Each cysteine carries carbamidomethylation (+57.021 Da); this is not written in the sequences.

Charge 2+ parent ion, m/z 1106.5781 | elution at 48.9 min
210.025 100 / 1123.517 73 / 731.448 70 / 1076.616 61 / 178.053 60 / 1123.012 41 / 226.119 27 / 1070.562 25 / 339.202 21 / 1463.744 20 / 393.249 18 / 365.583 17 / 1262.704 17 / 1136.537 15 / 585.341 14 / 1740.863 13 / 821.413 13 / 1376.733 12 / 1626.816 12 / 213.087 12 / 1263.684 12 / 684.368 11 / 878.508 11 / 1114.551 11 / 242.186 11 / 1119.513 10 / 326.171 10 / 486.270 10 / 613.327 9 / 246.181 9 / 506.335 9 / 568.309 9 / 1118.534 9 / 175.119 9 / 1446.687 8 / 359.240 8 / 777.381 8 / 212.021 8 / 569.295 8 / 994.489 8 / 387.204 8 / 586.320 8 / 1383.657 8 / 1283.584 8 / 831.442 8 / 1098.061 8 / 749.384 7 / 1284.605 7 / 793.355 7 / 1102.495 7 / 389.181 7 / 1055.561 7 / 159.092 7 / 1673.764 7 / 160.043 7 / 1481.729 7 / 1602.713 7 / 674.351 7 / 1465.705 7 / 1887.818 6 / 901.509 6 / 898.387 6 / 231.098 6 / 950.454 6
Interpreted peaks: [(246.18, "y_2+ +VK"), (393.25, "y_3+ +F"), (506.34, "y_4+ +I"), (731.45, "y_6+ +PQ"), (878.51, "y_7+ +F"), (1076.62, "y_9+ +PT"), (1262.70, "y_10+ +W"), (1376.73, "y_11+ +N"), (1463.74, "y_12+ +S"), (1626.82, "y_13+ +Y"), (1740.86, "y_14+ +N"), (231.10, "b_2+ +ET"), (586.32, "b_5+ +LKN"), (749.38, "b_6+ +Y"), (950.45, "b_8+ +SN"), (1136.54, "b_9+ +W"), (1481.73, "b_12+ +PTF"), (213.09, "b_2-H2O+"), (326.17, "b_3-H2O+"), (568.31, "b_5-H2O+"), (569.30, "b_5-NH3+"), (1118.53, "b_9-H2O+"), (1119.51, "b_9-NH3+"), (1098.06, "prec-NH3++"), (339.20, "int. PQI"), (486.27, "int. FPQI"), (585.34, "int. PQIFV"), (684.37, "int. PTFPQI"), (159.09, "imm(W)")]
Sequence: ETLKNYSNWPTFPQIFVK
Certainty: high
Other candidates: none found
Theoretical neutral mass: 2211.1364 Da | Intensity explained: 43%

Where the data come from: This one is from Arabidopsis thaliana. The digestion used trypsin. The peptide ions were fragmented by HCD; the mass spectrometer was Q Exactive.